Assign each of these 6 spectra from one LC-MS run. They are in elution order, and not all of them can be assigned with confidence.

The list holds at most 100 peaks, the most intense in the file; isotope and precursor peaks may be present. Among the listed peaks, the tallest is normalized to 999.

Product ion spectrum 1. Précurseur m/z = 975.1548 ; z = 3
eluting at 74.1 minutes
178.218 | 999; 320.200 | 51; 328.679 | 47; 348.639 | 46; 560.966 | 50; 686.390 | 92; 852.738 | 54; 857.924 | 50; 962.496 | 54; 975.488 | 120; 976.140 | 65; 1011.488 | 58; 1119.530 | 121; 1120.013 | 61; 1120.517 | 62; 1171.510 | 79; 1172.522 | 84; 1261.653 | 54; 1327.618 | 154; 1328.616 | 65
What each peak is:
- 1011.488: y9
- 1171.510: y10 +C[+57.0215]
- 1327.618: y12 +GV
- 1119.530: y21++
- 686.390: b6
- 1172.522: y10 isotope
- 1328.616: y12 isotope
Candidates, best first:
1. KIAELMPGASGAEVK[+114.0429]GVC[+57.0215]TEAGMYALR | 60%
Neutral mass: 2922.443 Da

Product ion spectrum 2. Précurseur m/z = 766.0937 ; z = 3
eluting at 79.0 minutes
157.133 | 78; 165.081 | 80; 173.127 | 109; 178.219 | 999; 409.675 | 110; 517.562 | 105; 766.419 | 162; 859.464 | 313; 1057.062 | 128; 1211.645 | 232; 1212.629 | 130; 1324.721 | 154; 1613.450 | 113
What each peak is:
- 859.464: y8
- 1211.645: b11
- 1324.721: b12 +I
- 157.133: a2
Candidates, best first:
1. ALESPERPFLAILGGAK[+114.0429]VADK | 60%
Neutral mass: 2295.259 Da

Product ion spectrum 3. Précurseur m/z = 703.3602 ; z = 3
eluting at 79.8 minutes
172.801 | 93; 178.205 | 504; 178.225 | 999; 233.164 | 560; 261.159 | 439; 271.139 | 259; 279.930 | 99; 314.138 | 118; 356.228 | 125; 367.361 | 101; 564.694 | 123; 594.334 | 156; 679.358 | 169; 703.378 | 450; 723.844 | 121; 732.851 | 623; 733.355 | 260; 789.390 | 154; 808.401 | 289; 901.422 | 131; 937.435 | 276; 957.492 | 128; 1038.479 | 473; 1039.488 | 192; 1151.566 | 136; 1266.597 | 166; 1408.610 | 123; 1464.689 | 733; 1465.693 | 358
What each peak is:
- 679.358: y4
- 808.401: y5 +E
- 937.435: y6 +E
- 1038.479: y7 +T
- 1151.566: y8 +I
- 1266.597: y9 +D
- 1464.689: y11 +PT
- 732.851: y11++
- 789.390: y12++ +L
- 261.159: b2 +LF
- 957.492: b9
- 723.844: y11-H2O++
- 233.164: a2
- 271.139: int. VGN
- 733.355: y11++ isotope
- 1039.488: y7 isotope
- 1465.693: y11 isotope
Candidates, best first:
1. LFVGNLPTDITEEDFK[+114.0429]R | 99%
Theoretical neutral mass: 2107.0586 Da; Backbone bonds with an ion: 9 of 16; Protein match: Paraspeckle component 1 (PSPC1, Q8WXF1); Neutral mass: 2107.059 Da; Order not shown by the fragments: L1-F2, V3-N5, P7-T8, D14-R17

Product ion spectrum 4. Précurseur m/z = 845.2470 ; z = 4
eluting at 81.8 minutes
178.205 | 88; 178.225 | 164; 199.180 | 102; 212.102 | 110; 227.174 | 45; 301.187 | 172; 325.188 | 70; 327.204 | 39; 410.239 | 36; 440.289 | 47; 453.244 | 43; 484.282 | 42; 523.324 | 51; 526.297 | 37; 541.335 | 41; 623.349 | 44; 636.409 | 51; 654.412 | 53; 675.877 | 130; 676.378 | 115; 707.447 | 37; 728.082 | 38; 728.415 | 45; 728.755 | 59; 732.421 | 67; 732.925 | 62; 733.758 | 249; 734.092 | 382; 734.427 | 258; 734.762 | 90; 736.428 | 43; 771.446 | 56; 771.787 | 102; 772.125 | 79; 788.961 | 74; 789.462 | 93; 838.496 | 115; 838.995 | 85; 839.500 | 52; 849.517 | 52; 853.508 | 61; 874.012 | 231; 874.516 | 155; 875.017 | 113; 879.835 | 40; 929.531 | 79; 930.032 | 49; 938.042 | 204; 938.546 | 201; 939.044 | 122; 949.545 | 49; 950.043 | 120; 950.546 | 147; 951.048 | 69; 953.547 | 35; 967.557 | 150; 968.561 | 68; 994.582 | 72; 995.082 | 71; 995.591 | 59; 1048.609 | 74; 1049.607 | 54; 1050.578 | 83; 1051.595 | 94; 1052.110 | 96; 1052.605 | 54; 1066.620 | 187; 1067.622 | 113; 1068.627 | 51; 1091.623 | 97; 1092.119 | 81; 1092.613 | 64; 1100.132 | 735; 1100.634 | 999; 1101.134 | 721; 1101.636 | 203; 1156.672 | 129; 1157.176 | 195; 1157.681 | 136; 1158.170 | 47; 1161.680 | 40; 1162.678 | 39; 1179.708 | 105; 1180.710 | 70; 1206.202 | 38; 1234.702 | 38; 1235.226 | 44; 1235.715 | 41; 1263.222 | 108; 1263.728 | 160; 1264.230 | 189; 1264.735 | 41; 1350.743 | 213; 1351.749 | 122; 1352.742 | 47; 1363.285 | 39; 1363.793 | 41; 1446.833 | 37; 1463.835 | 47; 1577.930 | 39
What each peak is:
- 301.187: y3 +PGK
- 1350.743: y11
- 675.877: y11++
- 1463.835: y12 +L
- 732.421: y12++
- 788.961: y13++ +L
- 838.496: y14++ +V
- 874.012: y15++ +A
- 938.042: y16++ +Q
- 994.582: y17++ +I
- 1051.595: y18++ +N
- 1100.132: y19++ +P
- 733.758: y19+++
- 1156.672: y20++ +L
- 771.446: y20+++
- 1206.202: y21++ +V
- 1234.702: y22++ +G
- 1263.222: y23++ +G
- 227.174: b2 +LL
- 440.289: b5 +GGV
- 541.335: b6 +T
- 654.412: b7 +I
- 853.508: b9 +AQ
- 967.557: b11 +GG
- 1066.620: b12 +V
- 1179.708: b13 +L
- 929.531: y16-NH3++
- 1091.623: y19-NH3++
- 523.324: b6-H2O
- 636.409: b7-H2O
- 707.447: b8-H2O
- 949.545: b11-H2O
- 1048.609: b12-H2O
- 1161.680: b13-H2O
- 199.180: a2
- 212.102: int. PN
- 325.188: int. LPN
- 327.204: int. LGGV
- 453.244: int. PNIQ
- 623.349: int. PNIQAV
- 676.378: y11++ isotope
- 732.925: y12++ isotope
- 734.092: y19+++ isotope
- 734.427: y19+++ 2nd isotope
- 734.762: y19+++ 3rd isotope
- 771.787: y20+++ isotope
- 772.125: y20+++ 2nd isotope
- 789.462: y13++ isotope
- 838.995: y14++ isotope
- 839.500: y14++ 2nd isotope
- 874.516: y15++ isotope
- 875.017: y15++ 2nd isotope
- 930.032: y16-NH3++ isotope
- 938.546: y16++ isotope
- 939.044: y16++ 2nd isotope
- 968.561: b11 isotope
- 995.082: y17++ isotope
- 995.591: y17++ 2nd isotope
- 1049.607: b12-H2O isotope
- 1067.622: b12 isotope
- 1068.627: b12 2nd isotope
- 1092.119: y19-NH3++ isotope
- 1092.613: y19-NH3++ 2nd isotope
- 1100.634: y19++ isotope
- 1101.134: y19++ 2nd isotope
- 1101.636: y19++ 3rd isotope
- 1157.176: y20++ isotope
- 1157.681: y20++ 2nd isotope
- 1162.678: b13-H2O isotope
- 1180.710: b13 isotope
- 1263.728: y23++ isotope
- 1264.230: y23++ 2nd isotope
- 1264.735: y23++ 3rd isotope
- 1351.749: y11 isotope
- 1352.742: y11 2nd isotope
Candidates, best first:
1. LLGGVTIAQGGVLPNIQAVLLPKK[+114.0429]TESHKPGK | 50%
2. LLGGVTIAQGGVLPNIQAVLLPK[+114.0429]KTESHKPGK | 45%
Protein match: Histone H2A type 2-B (H2AC21, Q8IUE6); Neutral mass: 3376.959 Da

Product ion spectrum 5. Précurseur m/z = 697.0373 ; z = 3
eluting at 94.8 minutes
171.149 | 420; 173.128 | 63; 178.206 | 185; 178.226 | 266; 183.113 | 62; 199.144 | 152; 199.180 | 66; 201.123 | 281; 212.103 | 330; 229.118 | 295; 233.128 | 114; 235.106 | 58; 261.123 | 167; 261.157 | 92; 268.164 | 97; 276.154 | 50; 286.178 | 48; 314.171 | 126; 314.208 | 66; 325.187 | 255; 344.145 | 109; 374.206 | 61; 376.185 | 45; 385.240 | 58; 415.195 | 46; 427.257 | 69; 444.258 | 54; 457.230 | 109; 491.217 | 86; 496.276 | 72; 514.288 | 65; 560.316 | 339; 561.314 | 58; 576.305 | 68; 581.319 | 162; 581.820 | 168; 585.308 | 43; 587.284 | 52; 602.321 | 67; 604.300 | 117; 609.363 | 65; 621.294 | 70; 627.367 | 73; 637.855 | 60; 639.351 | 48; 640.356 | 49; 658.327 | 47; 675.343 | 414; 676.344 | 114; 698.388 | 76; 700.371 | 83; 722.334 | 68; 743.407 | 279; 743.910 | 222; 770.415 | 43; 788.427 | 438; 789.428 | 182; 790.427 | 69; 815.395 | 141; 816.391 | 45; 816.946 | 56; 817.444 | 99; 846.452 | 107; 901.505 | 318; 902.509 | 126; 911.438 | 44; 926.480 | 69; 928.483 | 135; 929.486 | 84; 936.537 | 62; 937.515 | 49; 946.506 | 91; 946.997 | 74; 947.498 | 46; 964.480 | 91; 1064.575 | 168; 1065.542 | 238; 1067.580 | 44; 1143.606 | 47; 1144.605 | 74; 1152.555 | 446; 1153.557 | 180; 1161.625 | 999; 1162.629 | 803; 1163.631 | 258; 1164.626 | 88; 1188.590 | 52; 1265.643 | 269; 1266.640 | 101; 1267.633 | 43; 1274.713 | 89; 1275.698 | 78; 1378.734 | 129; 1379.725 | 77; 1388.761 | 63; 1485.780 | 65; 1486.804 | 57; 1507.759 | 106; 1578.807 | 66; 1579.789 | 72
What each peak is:
- 261.157: y2 +NK
- 560.316: y4 +GK[+114.0429]
- 675.343: y5 +D
- 788.427: y6 +L
- 901.505: y7 +L
- 1064.575: y8 +Y
- 1161.625: y9 +P
- 581.319: y9++
- 1274.713: y10 +L
- 637.855: y10++
- 1388.761: y11 +N
- 743.407: y12++ +P
- 816.946: y13++ +F
- 229.118: b2 +LD
- 457.230: b4 +LD
- 604.300: b5 +F
- 815.395: b7 +PN
- 928.483: b8 +L
- 1188.590: b10 +PY
- 770.415: y6-H2O
- 1143.606: y9-H2O
- 1144.605: y9-NH3
- 201.123: a2
- 314.208: a3
- 576.305: a5
- 212.103: int. PN
- 233.128: int. PY-CO
- 261.123: int. PY
- 325.187: int. PNL
- 344.145: int. DLD
- 374.206: int. LPY
- 376.185: int. LDF
- 415.195: int. DGK[+114.0429]
- 491.217: int. DLDF
- 585.308: int. PNLPY
- 602.321: int. PYLLD
- 698.388: int. PNLPYL
- 561.314: y4 isotope
- 581.820: y9++ isotope
- 676.344: y5 isotope
- 743.910: y12++ isotope
- 789.428: y6 isotope
- 790.427: y6 2nd isotope
- 816.391: b7 isotope
- 817.444: y13++ isotope
- 902.509: y7 isotope
- 929.486: b8 isotope
- 1162.629: y9 isotope
- 1163.631: y9 2nd isotope
- 1164.626: y9 3rd isotope
Candidates, best first:
1. LDLDFPNLPYLLDGK[+114.0429]NK | 95%
Theoretical neutral mass: 2088.0892 Da; Backbone bonds with an ion: 12 of 16; Protein match: Glutathione S-transferase Mu 3 (GSTM3, P21266); Neutral mass: 2088.090 Da; Order not shown by the fragments: L1-D2, L3-D4, G14-K15, N16-K17

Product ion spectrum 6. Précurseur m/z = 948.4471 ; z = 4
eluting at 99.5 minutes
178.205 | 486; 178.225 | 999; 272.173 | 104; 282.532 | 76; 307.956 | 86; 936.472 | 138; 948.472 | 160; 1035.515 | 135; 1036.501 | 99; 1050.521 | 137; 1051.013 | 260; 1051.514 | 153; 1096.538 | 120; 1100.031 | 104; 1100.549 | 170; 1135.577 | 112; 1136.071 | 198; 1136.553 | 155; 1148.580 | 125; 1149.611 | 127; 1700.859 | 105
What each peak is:
- 272.173: y2 +PR
- 1035.515: y8
- 1700.859: y13
- 1050.521: y17++
- 1100.031: y18++ +V
- 1135.577: y19++ +A
- 1051.013: y17++ isotope
- 1051.514: y17++ 2nd isotope
- 1136.071: y19++ isotope
Candidates, best first:
1. GDFDAC[+57.0215]EELIEK[+114.0429]AVNDGLFNQYISQQEYKPR | 60%
Neutral mass: 3789.759 Da

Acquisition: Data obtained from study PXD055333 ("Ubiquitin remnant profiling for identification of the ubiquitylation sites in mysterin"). The sample material stems from Homo sapiens. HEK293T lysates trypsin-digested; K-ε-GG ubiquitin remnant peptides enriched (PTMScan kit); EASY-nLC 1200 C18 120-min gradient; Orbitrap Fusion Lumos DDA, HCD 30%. Conditions of this sample: strain: HEK293T; material: cells; genotype: mysterin RING finger and ATPase mutant (H4014N/K2426A/K2775A) overexpression; extract: K-ε-GG ubiquitin remnant peptide enrichment. enzyme=trypsin. Mass spectrometer Orbitrap Fusion Lumos, fragmentation HCD.